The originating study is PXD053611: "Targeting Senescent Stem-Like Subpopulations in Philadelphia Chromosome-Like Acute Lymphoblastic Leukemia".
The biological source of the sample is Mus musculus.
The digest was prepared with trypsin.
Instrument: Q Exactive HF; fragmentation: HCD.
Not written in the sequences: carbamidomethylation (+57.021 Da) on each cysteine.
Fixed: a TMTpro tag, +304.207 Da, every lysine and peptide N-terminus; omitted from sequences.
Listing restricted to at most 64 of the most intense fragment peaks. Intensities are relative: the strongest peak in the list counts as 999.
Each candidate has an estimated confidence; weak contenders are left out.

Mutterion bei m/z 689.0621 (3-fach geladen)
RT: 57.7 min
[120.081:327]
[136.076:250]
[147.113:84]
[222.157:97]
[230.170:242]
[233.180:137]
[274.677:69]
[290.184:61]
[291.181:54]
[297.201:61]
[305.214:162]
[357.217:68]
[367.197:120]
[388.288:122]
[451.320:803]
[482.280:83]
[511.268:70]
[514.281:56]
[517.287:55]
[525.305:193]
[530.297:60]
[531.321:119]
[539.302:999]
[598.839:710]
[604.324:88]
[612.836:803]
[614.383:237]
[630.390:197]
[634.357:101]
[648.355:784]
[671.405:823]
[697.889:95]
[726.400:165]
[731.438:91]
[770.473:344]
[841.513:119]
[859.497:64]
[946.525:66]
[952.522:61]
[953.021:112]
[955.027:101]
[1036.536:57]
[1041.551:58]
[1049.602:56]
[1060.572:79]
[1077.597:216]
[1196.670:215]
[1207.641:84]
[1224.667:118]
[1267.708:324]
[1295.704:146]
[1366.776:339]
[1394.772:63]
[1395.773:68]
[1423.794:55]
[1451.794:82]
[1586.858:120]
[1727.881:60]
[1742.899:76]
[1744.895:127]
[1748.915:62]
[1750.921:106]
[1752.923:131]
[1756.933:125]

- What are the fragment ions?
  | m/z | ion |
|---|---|
| 120.081 | immonium F |
| 136.076 | immonium Y |
| 274.677 | b2²⁺ |
| 305.214 | cleaved tag |
| 451.320 | y1 |
| 482.280 | b6²⁺ |
| 530.297 | b7-H2O²⁺ |
| 531.321 | b2-NH3 |
| 539.302 | b7²⁺ |
| 604.324 | b8-NH3²⁺ |
| 612.836 | b8²⁺ |
| 614.383 | y2 |
| 630.390 | b3-NH3 |
| 648.355 | b9²⁺ |
| 671.405 | y3 |
| 697.889 | b10²⁺ |
| 726.400 | b11²⁺ |
| 731.438 | b4-NH3 |
| 770.473 | y4 |
| 841.513 | y5 |
| 859.497 | b5-NH3 |
| 946.525 | b6-NH3 |
| 1049.602 | a7 |
| 1060.572 | b7-NH3 |
| 1077.597 | b7 |
| 1196.670 | a8 |
| 1207.641 | b8-NH3 |
| 1224.667 | b8 |
| 1267.708 | a9 |
| 1295.704 | b9 |
| 1366.776 | a10 |
| 1394.772 | b10 |
| 1395.773 | b10 M+1 |
| 1423.794 | a11 |
| 1451.794 | b11 |

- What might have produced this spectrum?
  1. SRVTQSNFAVGYK (very high, 99%)

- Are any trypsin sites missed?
  Yes, 1; the enzyme did not cut after R2.